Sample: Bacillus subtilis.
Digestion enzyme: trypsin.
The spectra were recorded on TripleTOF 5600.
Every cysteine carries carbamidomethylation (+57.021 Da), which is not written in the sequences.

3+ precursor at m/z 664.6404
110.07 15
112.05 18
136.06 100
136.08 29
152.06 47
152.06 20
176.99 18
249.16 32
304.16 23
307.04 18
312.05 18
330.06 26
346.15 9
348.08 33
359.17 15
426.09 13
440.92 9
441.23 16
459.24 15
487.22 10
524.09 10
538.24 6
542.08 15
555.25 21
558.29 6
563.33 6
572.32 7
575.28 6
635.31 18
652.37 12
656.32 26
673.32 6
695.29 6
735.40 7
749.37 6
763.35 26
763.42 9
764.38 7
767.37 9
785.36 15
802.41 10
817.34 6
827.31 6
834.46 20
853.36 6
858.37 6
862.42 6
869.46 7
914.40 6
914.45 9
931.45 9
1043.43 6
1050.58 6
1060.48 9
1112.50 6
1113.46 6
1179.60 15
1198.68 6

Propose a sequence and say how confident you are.
1. YISRDQVSEEETNHER [99%]

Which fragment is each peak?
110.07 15 immonium H
112.05 18 unknown
136.06 100 unknown
136.08 29 unknown
152.06 47 unknown
152.06 20 unknown
176.99 18 unknown
249.16 32 a2
304.16 23 y2
307.04 18 unknown
312.05 18 unknown
330.06 26 unknown
346.15 9 unknown
348.08 33 unknown
359.17 15 int SRD
426.09 13 unknown
440.92 9 unknown
441.23 16 unknown
459.24 15 unknown
487.22 10 int SRDQ
524.09 10 unknown
538.24 6 y4-NH3
542.08 15 unknown
555.25 21 y4
558.29 6 unknown
563.33 6 unknown
572.32 7 unknown
575.28 6 unknown
635.31 18 b5
652.37 12 unknown
656.32 26 y5
673.32 6 unknown
695.29 6 unknown
735.40 7 unknown
749.37 6 unknown
763.35 26 unknown
763.42 9 unknown
764.38 7 unknown
767.37 9 unknown
785.36 15 y6
802.41 10 unknown
817.34 6 unknown
827.31 6 unknown
834.46 20 unknown
853.36 6 unknown
858.37 6 y14^2
862.42 6 unknown
869.46 7 unknown
914.40 6 y7
914.45 9 unknown
931.45 9 b8-H2O
1043.43 6 y8
1050.58 6 unknown
1060.48 9 b9-H2O
1112.50 6 unknown
1113.46 6 y9-NH3
1179.60 15 unknown
1198.68 6 unknown

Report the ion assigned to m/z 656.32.
m/z 656.32: y5, the last 5 residues (TNHER), charge 1+.